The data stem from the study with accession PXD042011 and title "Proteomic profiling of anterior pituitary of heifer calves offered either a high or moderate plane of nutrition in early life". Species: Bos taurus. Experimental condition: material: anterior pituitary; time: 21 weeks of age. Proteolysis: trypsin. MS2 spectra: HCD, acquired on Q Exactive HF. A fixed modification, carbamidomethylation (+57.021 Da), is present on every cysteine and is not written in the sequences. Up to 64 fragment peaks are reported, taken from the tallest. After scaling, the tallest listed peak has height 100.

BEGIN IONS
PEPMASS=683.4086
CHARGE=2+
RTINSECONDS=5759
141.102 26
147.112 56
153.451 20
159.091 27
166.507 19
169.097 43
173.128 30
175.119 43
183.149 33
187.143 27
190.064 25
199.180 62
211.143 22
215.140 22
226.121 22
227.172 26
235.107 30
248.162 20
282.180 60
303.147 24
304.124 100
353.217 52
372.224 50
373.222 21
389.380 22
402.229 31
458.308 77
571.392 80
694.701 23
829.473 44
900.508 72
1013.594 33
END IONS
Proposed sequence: APLAIAAAVEQALK, probability 90%
Modifications: none; Precursor error: -0.1 ppm; Explained intensity: 31%; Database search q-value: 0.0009; Protein match: Peroxisomal 2,4-dienoyl-CoA reductase [(3E)-enoyl-CoA-producing] (DECR2, Q3ZBW6); Location: 89-102; Organism: Bos taurus; Measured neutral mass: 1364.803 Da; Order taken from the database: A1-P2, A7-L13
Fragment matches: 147.112 (y1), 829.473 (y8), 900.508 (y9), 1013.594 (y10), 169.097 (b2), 282.180 (b3), 353.217 (b4), 141.102 (a2)